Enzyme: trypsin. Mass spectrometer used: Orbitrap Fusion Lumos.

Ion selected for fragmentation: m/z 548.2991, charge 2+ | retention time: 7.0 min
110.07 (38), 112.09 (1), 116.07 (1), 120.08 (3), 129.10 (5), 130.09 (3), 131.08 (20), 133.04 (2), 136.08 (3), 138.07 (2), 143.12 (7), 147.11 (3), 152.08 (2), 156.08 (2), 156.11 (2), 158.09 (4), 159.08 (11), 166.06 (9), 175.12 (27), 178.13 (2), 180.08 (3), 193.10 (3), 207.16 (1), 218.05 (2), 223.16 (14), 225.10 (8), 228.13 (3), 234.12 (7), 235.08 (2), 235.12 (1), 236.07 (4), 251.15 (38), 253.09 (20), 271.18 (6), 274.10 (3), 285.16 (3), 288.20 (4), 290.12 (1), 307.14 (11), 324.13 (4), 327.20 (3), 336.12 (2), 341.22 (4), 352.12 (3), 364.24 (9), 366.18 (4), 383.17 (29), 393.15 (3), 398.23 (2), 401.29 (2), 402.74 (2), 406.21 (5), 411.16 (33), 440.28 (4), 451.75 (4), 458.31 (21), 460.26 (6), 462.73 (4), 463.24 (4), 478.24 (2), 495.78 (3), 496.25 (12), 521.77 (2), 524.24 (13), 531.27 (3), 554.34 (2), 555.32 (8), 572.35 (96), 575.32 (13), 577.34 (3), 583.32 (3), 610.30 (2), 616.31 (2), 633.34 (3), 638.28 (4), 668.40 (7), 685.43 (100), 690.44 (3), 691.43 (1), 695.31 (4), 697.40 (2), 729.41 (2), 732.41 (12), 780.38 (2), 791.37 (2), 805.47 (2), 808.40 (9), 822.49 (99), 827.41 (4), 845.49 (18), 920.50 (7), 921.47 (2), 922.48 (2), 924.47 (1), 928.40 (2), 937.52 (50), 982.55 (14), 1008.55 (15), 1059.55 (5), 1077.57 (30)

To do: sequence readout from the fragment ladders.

With a charge of 2+, the precursor at m/z 548.2991 amounts to 1094.584 Da as a neutral molecule.

y ions read from the C-terminal end; the starting point is water plus a proton (19.018):
y1 175.12: +156.10 = R
y2 288.20: +113.08 = L/I
y3 401.29: +113.09 = L/I
y4 458.31: +57.02 = G
y5 572.35: +114.04 = N
y6 685.43: +113.08 = L/I
y7 822.49: +137.06 = H
y8 937.52: +115.03 = D
y9 1008.55: +71.03 = A
From: last y ion; to: whole peptide (MH+); difference: 87.04 = S

For the b series, read from the N-terminus and start from a proton (1.007):
b2 159.08: +158.07 = possibly A + S, or G + T (order not shown)
b3 274.10: +115.02 = D
b4 411.16: +137.06 = H
b5 524.24: +113.08 = L/I
b6 638.28: +114.04 = N
b7 695.31: +57.03 = G
b8 808.40: +113.09 = L/I
b9 921.47: +113.07 = L/I
Last b ion to MH+ minus water: 156.11 = R

The matched sequence, SADHLNGLLR, has a theoretical mass of 1094.583 Da. The masses do not tell L from I, so that choice is not read from the ladders.

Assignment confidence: near certain
Annotated peaks:
175.12 y1
288.20 y2
401.29 y3
458.31 y4
572.35 y5
685.43 y6
822.49 y7
937.52 y8
1008.55 y9
159.08 b2
274.10 b3
411.16 b4
524.24 b5
638.28 b6
695.31 b7
808.40 b8
921.47 b9
158.09 y1-NH3
271.18 y2-NH3
555.32 y5-NH3
668.40 y6-NH3
805.47 y7-NH3
920.50 y8-NH3
460.26 y8-H2O²⁺
495.78 y9-H2O²⁺
393.15 b4-H2O
131.08 a2
383.17 a4
496.25 a5
610.30 a6
223.16 int(HL-CO)
225.10 int(DH-CO)
228.13 int(LN)
251.15 int(HL)
253.09 int(DH)
285.16 int(LNG)
324.13 int(ADH)
366.18 int(DHL)
110.07 imm(H)
112.09 imm(R-NH3)